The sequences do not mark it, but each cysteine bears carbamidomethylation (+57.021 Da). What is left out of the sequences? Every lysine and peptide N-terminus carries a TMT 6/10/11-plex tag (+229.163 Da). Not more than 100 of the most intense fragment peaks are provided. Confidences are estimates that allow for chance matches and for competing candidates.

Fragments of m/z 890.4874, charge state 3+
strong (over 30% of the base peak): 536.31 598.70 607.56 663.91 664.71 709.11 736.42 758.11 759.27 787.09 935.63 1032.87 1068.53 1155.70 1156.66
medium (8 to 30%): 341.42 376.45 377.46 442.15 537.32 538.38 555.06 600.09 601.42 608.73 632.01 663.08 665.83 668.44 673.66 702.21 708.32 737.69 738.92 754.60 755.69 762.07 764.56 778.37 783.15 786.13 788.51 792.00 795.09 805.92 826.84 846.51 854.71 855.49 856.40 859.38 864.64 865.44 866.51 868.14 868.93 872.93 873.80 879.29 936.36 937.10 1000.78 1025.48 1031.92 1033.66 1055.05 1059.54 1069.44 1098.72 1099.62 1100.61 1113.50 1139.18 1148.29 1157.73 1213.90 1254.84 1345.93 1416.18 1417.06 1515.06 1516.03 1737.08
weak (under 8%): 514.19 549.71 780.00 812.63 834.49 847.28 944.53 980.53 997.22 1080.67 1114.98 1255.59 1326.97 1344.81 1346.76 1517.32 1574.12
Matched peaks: {"y1 +K": 376.45, "y2 +C": 536.31, "y4 +EA": 736.42, "y6 +AQ": 935.63, "y7 +Y": 1098.72, "y8 +G": 1155.70, "y9 +V": 1254.84, "b5": 754.60, "b10": 1213.90, "b11 +M": 1344.81, "b13 +AV": 1515.06, "b13^2": 758.11, "b15^2 +GY": 868.14, "y7-H2O": 1080.67, "b10-H2O^2": 598.70, "b11-H2O": 1326.97, "y3 or b10^2": 607.56, "y5 or y14^2": 864.64, "y2 M+1": 537.32, "y7 M+1": 1099.62, "y8 M+1": 1156.66}
Peptide candidates:
  AINLLTSGLTMAVGYAQEACK (99%)
Mods: only the fixed ones | Chemical formula: C111[13C]8H199N27[15N]2O35S2 | Calculated mass: 2668.4334 Da | Precursor mass error: +2.6 ppm | Explained intensity: 34% | From protein: Uncharacterized protein (PAPYR_6241, A0ABQ8UKW1) | Location: 36-56 | Species: Paratrimastix pyriformis | Observed mass: 2668.440 Da | Residues the ladder does not order: A1-L5, T6-T10, A16-Q17, E18-A19

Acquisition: The sample analysed here came from Paratrimastix pyriformis. Sample details: material: cells; tmt channels: differential centrifugation subcellular fractions (LOPIT). The proteins were cleaved with trypsin. How were the spectra acquired? On Orbitrap Fusion, using CID. Low-resolution MS/MS; allow 0.5 m/z on fragment masses.